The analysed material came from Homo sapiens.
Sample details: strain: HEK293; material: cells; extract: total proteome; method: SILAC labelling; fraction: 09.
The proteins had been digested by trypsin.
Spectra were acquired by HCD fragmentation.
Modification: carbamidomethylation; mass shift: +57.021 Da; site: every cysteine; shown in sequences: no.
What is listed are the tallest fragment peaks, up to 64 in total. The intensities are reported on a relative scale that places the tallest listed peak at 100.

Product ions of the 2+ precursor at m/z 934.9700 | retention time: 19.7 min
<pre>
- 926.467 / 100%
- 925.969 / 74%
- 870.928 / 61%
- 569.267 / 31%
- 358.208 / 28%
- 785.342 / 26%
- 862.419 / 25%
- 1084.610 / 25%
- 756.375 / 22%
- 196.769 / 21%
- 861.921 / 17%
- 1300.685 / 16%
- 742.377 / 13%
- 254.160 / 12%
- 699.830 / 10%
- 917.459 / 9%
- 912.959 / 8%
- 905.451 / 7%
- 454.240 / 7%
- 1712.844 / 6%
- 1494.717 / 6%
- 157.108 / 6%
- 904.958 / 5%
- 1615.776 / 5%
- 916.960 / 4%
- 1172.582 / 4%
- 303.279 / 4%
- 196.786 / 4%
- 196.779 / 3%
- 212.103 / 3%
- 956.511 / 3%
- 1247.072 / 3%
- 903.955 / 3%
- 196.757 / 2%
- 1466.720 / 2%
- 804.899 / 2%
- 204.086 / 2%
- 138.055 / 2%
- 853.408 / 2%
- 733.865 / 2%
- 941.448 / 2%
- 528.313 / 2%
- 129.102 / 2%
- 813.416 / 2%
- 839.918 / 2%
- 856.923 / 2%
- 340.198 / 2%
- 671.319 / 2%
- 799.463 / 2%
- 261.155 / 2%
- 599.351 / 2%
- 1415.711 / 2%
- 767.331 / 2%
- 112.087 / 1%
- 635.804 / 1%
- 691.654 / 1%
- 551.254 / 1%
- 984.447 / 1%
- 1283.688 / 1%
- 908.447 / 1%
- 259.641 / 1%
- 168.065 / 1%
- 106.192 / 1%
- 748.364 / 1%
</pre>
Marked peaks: 261.155 -> y_2 +NK, 358.208 -> y_3 +P, 528.313 -> y_5 +GI, 599.351 -> y_6 +A, 799.463 -> y_8 +TV, 1084.610 -> y_10 +RE, 1300.685 -> y_12 +TD, 1415.711 -> y_13 +D, 1615.776 -> y_15 +AE, 1712.844 -> y_16 +P, 856.923 -> y_16++, 254.160 -> b_2 +RP, 454.240 -> b_4 +AE, 569.267 -> b_5 +D, 785.342 -> b_7 +TD, 941.448 -> b_8 +R, 635.804 -> b_11++ +ETV, 671.319 -> b_12++ +A, 699.830 -> b_13++ +G, 756.375 -> b_14++ +I, 804.899 -> b_15++ +P, 861.921 -> b_16++ +N, 129.102 -> y_1-H2O, 340.198 -> y_3-H2O, 551.254 -> b_5-H2O, 767.331 -> b_7-H2O, 1494.717 -> b_14-NH3, 853.408 -> b_16-NH3++, 925.969 -> precursor-H2O++, 926.467 -> precursor-NH3++, 212.103 -> int(PN), 112.087 -> immonium R-NH3, 862.419 -> b_16++ isotope
Call: RPAEDTDRETVAGIPNK (probable, 90%)
PTMs: none | Error: -7.1 ppm | Backbone bonds with an ion: 13 of 16 | Protein match: AT-rich interactive domain-containing protein 2 (ARID2, Q68CP9) | Organism: Homo sapiens | Precursor neutral mass: 1867.925 Da